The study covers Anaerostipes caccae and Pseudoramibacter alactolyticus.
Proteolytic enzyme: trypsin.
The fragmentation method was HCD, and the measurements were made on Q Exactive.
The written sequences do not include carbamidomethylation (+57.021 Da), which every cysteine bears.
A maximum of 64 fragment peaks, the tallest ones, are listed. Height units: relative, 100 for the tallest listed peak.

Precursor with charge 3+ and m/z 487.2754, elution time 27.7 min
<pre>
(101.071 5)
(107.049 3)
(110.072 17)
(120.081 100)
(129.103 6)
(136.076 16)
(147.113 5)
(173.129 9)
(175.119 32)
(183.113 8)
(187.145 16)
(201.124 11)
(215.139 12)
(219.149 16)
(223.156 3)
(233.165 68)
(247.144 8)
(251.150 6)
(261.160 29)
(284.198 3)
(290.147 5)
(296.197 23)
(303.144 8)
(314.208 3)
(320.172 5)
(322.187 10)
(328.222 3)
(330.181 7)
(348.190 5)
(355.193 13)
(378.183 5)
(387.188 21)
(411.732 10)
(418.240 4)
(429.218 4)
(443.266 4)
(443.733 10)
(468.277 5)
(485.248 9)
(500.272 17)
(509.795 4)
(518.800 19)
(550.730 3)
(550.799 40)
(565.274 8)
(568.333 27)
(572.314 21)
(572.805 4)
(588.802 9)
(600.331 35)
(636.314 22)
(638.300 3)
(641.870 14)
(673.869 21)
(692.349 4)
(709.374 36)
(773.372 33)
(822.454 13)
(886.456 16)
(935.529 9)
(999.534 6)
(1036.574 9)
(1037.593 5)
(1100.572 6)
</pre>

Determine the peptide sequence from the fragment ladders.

Precursor neutral mass is 1458.804 Da (m/z 487.2754, charge state 3+).

In the y series, reading runs from the C-terminus and begins at water plus a proton (19.018):
y1 175.119: +156.101 = R
y2 290.147: +115.028 = D
y3 418.240: +128.093 = K
y4 565.274: +147.034 = M(+15.99)
y5 636.314: +71.040 = A
y6 773.372: +137.058 = H
y7 886.456: +113.084 = L/I
y8 999.534: +113.078 = L/I
MH+ - last y ion: 460.28 = a gap, not read here

So far the sequence reads <460.28>LLHAM[Oxidation]KDR, with masses in place of the unread parts. Mass does not tell L from I, so L stands for either.

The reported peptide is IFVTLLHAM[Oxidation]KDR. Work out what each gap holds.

IFVT accounts for the 460.28 gap (calc. 460.269).
Whole peptide: calculated 1458.802 Da, measured 1458.804.

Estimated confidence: near certain
Peak assignments: 110.07 (imm. H), 120.08 (imm. F), 173.13 (int. VT-CO), 175.12 (y1), 183.11 (int. VT-H2O), 187.15 (int. TL-CO), 201.12 (int. VT), 215.14 (int. TL), 219.15 (int. FV-CO), 223.16 (int. LH-CO), 233.17 (a2), 247.14 (int. FV), 251.15 (int. LH), 261.16 (b2), 290.15 (y2), 296.20 (int. VTL-H2O), 314.21 (int. VTL), 322.19 (int. LHA), 328.22 (int. TLL), 330.18 (int. FVT-H2O), 348.19 (int. FVT), 355.19 (y6-CH4SO++), 378.18 (y6-H2O++), 387.19 (y6++), 411.73 (y7-CH4SO++), 418.24 (y3), 443.27 (b4-H2O), 443.73 (y7++), 468.28 (y8-CH4SO++), 500.27 (y8++), 518.80 (y9-CH4SO++), 550.80 (y9++), 565.27 (y4), 568.33 (y10-CH4SO++), 572.31 (y5-CH4SO), 600.33 (y10++), 636.31 (y5), 641.87 (y11-CH4SO++), 673.87 (y11++), 709.37 (y6-CH4SO), 773.37 (y6), 822.45 (y7-CH4SO), 886.46 (y7), 999.53 (y8)